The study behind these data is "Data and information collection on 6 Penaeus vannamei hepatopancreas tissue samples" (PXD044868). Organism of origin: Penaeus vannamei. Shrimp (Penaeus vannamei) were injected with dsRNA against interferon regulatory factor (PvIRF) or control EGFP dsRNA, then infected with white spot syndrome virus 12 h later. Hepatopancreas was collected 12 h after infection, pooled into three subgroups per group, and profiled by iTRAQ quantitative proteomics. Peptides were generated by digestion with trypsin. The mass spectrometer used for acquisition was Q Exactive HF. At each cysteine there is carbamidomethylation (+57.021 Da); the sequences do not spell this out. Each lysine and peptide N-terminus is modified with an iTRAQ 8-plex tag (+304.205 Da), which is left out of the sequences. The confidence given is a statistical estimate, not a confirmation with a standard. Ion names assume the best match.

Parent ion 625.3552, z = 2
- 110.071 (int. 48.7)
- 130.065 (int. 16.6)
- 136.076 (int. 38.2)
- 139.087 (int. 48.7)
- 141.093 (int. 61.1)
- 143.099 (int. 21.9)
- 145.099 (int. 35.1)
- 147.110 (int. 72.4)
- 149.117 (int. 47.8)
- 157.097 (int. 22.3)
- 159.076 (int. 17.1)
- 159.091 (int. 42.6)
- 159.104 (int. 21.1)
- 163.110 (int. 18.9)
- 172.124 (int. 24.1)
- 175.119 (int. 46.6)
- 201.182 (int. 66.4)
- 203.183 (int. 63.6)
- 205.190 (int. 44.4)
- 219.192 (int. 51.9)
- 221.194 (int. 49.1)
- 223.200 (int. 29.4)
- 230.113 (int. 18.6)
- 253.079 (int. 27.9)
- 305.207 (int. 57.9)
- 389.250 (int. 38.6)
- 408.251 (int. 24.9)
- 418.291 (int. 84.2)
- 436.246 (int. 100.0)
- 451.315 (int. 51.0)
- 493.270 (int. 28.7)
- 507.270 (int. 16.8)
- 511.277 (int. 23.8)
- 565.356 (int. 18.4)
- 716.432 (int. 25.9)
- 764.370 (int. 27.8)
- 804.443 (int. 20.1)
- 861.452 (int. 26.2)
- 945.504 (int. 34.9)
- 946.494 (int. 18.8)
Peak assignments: y1+ +R at 175.119, y3+ +IT at 389.250, y6+ +VLD at 716.432, b5+ at 861.452
Best candidate: NDVLDITR 40%